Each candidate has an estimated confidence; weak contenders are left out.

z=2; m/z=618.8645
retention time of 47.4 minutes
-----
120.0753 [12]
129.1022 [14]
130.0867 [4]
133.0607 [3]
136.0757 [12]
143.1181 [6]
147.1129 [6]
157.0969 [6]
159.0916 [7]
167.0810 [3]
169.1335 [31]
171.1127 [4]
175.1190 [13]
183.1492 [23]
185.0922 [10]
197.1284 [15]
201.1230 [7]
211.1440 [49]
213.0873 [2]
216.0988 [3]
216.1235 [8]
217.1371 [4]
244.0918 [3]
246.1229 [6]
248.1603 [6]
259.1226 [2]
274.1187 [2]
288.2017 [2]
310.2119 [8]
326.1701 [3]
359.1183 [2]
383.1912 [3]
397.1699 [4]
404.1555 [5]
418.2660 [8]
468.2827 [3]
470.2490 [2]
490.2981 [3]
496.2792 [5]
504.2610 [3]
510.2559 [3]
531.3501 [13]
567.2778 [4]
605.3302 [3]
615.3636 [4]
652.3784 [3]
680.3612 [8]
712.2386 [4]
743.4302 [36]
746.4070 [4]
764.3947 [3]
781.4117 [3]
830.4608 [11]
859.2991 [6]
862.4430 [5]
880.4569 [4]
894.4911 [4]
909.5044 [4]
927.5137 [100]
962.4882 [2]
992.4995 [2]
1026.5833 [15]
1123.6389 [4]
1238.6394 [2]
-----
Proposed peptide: IPVPSPDLGITK
Conf.: 99%
Modified residues: none | Chemical formula: C57H97N13O17 | Calculated mass: 1235.7125 Da | Precursor mass error: +1.5 ppm | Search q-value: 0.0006
Fragment assignments: {"927.51": "y9", "211.14": "b2", "743.43": "y7", "169.13": "int(PV-CO)", "183.15": "a2", "197.13": "int(PV)", "1026.58": "y10", "129.10": "y1-H2O", "531.35": "y5", "830.46": "y8", "185.09": "int(PS)", "310.21": "b3", "418.27": "y4", "157.10": "int(PS-CO)", "248.16": "y2", "143.12": "int(LG-CO)", "147.11": "y1", "496.28": "int(PDLGI)", "909.50": "y9-H2O", "130.09": "y1-NH3", "397.17": "int(PSPD)", "567.28": "int(PSPDLG)", "1123.64": "y11", "171.11": "int(LG)", "510.26": "int(PSPDL)", "326.17": "int(PDL)", "167.08": "int(PS-H2O)", "383.19": "int(PDLG)", "213.09": "int(PD)"}

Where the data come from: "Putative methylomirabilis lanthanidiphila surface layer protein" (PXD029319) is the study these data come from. The sample originates from Candidatus Methylomirabilis lanthanidiphila. Sample conditions: material: enriched S-layer patches from bioreactor enrichment culture; medium: nitrite mineral medium with methane; extract: S-layer enrichment (SDS boiling, ultracentrifugation). The proteins underwent trypsin digestion. The spectra were recorded on Q Exactive.